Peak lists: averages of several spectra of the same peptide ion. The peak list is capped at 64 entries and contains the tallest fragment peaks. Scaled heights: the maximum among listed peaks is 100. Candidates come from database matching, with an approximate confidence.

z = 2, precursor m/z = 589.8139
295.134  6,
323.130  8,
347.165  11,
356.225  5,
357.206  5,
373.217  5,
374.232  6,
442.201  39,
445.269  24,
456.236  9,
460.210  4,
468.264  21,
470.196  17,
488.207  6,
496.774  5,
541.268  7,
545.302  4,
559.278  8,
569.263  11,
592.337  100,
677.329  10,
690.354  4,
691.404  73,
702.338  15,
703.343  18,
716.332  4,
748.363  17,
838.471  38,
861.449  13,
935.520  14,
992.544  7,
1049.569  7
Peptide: EGGPFVFAQVK
Conf.: confident, 99%
Modifications: none
Chemical formula: C56H83N13O15
Ion assignments:
- b_4-18, 323.130
- int FAQ, 347.165
- y_3-18, 356.225
- y_3-17, 357.206
- y_3, 374.232
- y_4, 445.269
- a_5, 460.210
- y_8(2+), 468.264
- b_5-18, 470.196
- b_5, 488.207
- y_9(2+), 496.774
- b_6-18, 569.263
- y_5, 592.337
- int PFVFAQ, 690.354
- y_6, 691.404
- b_7-18, 716.332
- y_7, 838.471
- y_8, 935.520
- y_9, 992.544
- y_10, 1049.569

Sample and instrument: Species sampled: Zea mays. Dissociation method: CID.